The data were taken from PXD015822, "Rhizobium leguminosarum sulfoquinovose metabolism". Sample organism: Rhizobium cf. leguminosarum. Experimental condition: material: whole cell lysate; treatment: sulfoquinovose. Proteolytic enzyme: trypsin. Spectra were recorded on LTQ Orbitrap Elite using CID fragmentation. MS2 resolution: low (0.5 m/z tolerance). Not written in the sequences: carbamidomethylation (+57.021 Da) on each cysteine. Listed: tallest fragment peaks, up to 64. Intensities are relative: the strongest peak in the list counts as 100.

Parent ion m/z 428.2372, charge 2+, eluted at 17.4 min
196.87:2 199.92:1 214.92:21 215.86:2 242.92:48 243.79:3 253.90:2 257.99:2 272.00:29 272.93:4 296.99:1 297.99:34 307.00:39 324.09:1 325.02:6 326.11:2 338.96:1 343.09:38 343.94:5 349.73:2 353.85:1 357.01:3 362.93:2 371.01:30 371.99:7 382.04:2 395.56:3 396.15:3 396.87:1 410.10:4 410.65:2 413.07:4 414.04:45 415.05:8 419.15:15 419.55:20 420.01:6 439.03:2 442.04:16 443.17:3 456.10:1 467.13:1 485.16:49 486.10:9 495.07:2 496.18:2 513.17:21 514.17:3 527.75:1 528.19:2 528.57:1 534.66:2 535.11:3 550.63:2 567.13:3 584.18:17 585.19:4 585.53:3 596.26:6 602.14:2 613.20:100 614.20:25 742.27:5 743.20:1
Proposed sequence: IEQAAAPR (near certain)
Chemical formula: C36H62N12O12
Calculated monoisotopic mass: 854.4610 Da
Matched intensity: 80%
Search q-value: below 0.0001
Measured neutral mass: 854.460 Da
Labelled peaks:
196.87 2 n/a
199.92 1 n/a
214.92 21 a2+
215.86 2 n/a
242.92 48 b2+
243.79 3 n/a
253.90 2 n/a
257.99 2 n/a
272.00 29 y2+
272.93 4 n/a
296.99 1 n/a
297.99 34 n/a
307.00 39 y6++
324.09 1 n/a
325.02 6 y3-H2O+
326.11 2 n/a
338.96 1 n/a
343.09 38 y3+ or a3+
343.94 5 n/a
349.73 2 n/a
353.85 1 n/a
357.01 3 n/a
362.93 2 n/a
371.01 30 b3+
371.99 7 b3+ M+1
382.04 2 n/a
395.56 3 n/a
396.15 3 y4-H2O+
396.87 1 n/a
410.10 4 n/a
410.65 2 n/a
413.07 4 n/a
414.04 45 y4+
415.05 8 y4+ M+1
419.15 15 prec-H2O++
419.55 20 n/a
420.01 6 n/a
439.03 2 n/a
442.04 16 b4+
443.17 3 b4+ M+1
456.10 1 n/a
467.13 1 n/a
485.16 49 y5+
486.10 9 y5+ M+1
495.07 2 n/a
496.18 2 n/a
513.17 21 b5+
514.17 3 b5+ M+1
527.75 1 n/a
528.19 2 n/a
528.57 1 n/a
534.66 2 n/a
535.11 3 n/a
550.63 2 n/a
567.13 3 b6-NH3+
584.18 17 b6+
585.19 4 b6+ M+1
585.53 3 n/a
596.26 6 y6-NH3+
602.14 2 n/a
613.20 100 y6+
614.20 25 y6+ M+1
742.27 5 y7+
743.20 1 y7+ M+1